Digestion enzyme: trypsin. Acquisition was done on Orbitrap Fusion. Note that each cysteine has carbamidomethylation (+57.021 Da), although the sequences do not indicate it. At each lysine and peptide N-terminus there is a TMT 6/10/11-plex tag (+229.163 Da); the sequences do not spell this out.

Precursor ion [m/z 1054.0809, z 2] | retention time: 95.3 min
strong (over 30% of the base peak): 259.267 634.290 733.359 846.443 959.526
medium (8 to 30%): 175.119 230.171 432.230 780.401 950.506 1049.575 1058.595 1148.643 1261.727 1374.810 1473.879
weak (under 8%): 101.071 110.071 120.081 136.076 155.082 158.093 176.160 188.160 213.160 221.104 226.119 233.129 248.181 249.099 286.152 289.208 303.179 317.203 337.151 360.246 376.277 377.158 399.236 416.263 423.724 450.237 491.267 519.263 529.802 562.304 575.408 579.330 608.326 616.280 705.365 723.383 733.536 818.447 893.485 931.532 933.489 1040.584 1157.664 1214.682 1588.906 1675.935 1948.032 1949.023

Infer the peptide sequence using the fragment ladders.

Precursor m/z 1054.0809 at 2+ works out to 2106.147 Da neutral mass.

With water plus a proton (19.018) as the starting point, the y ladder from the C-terminus reads:
y1 175.119: +156.101 = R
y 303.179: +128.060 = possibly Q, or A + G
y 416.263: +113.084 = L/I
y 579.330: +163.067 = Y
y 723.383: +144.053 = possibly G + S
y 780.401: +57.018 = G
y 893.485: +113.084 = L/I
y 950.506: +57.021 = G
y 1049.575: +99.069 = V
y 1148.643: +99.068 = V
y 1261.727: +113.084 = L/I
y 1374.810: +113.083 = L/I
y 1473.879: +99.069 = V
y 1588.906: +115.027 = D
y 1675.935: +87.029 = S
Interval from the last y ion to the full peptide (MH+): 431.22 = possibly D + S, after taking off the terminal +229.16

The b-ion series, read from the N-terminus, with a start of 1.007 (one proton):
b1 317.203: +316.196 = S with the terminal +229.16
b2 432.230: +115.027 = D
b3 519.263: +87.033 = S
b4 634.290: +115.027 = D
b5 733.359: +99.069 = V
b6 846.443: +113.084 = L/I
b7 959.526: +113.083 = L/I
b8 1058.595: +99.069 = V
b9 1157.664: +99.069 = V
b10 1214.682: +57.018 = G

Partial sequence: SDSDVLLVVGLG[gap 144.053]YL[gap 128.060]R. Leu and Ile weigh the same, so both are written L.

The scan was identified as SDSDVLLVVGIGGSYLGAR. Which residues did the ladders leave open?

144.053 = GS (calculated 144.053)
128.060 = GA (calculated 128.059)
Its calculated mass is 2106.152 Da, and the precursor gives 2106.147.

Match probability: 99%
Peak annotations:
b4+	634.290
b6+	846.443
b7+	959.526
b5+	733.359
intact tag	230.171
b2+	432.230
y10+	950.506
y12+	1148.643
y11+	1049.575
y15+	1473.879
y13+	1261.727
b8+	1058.595
y1+	175.119
y14+	1374.810
y8+	780.401
y5-NH3+	562.304
y17+	1675.935
Imm-Y	136.076
b1+	317.203
y7-H2O+	705.365
a6+	818.447
b10+	1214.682
y9+	893.485
y1-NH3+	158.093
a1+	289.208
b9+	1157.664
y4-NH3+	399.236
y5+	579.330
a7+	931.532
b3+	519.263
b4-H2O+	616.280
y4+	416.263
y3-NH3+	286.152
y3+	303.179
y16+	1588.906
b8-H2O+	1040.584
y10-NH3+	933.489
a3+	491.267
internal VL	213.160
y7+	723.383